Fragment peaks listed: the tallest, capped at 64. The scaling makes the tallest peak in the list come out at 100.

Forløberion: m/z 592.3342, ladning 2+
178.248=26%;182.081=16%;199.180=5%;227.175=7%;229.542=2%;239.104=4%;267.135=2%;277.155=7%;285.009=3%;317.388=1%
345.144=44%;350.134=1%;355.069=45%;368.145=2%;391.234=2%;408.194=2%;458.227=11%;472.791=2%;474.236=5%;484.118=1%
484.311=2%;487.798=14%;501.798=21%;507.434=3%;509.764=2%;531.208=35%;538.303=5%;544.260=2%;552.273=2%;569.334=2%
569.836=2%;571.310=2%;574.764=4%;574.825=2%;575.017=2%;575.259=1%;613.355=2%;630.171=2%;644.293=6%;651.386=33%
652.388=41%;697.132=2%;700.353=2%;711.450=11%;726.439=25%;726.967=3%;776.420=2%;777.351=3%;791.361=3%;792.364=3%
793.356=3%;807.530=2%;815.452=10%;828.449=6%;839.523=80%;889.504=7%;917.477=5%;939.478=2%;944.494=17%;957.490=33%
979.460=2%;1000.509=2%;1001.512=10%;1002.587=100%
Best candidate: LLEKEILYY [0.99]
Modifications: none | Calculated mass: 1182.6536 Da | Error: +0.2 ppm | Share of listed intensity explained: 52% | Bond coverage: 7 of 8 | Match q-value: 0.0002 | Protein's organism: Homo sapiens | Measured neutral mass: 1182.654 Da
Peak annotations: 182.081: y1; 199.180: a2; 227.175: b2; 277.155: internal LY; 345.144: y2; 458.227: y3; 484.311: b4; 501.798: b8^2; 571.310: y4; 613.355: b5; 700.353: y5; 726.439: b6; 828.449: y6; 839.523: b7; 939.478: y7-H2O; 957.490: y7; 1002.587: b8
Likely co-fragmented peptide: KVYFIYEGY, charge 2, m/z 591.30; its peaks: 239.104: y2; 368.145: y3; 391.234: b3; 531.208: y4; 538.303: b4; 644.293: y5; 651.386: b5; 791.361: y6; 1000.509: b8

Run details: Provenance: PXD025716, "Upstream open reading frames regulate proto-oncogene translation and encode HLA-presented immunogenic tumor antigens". Sample species: Homo sapiens. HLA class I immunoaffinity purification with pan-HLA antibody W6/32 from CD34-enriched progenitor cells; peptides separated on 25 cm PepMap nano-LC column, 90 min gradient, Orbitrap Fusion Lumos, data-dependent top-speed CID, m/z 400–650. Conditions of this sample: material: CD34-enriched hematopoietic progenitor cells from mobilized blood; clinical group: benign (no hematological malignancy); extract: HLA class I peptides (W6/32 immunoaffinity); method: nano-LC-MS/MS, Orbitrap Fusion Lumos, CID, positive. The peptides were analyzed without enzymatic digestion. Dissociation method: CID.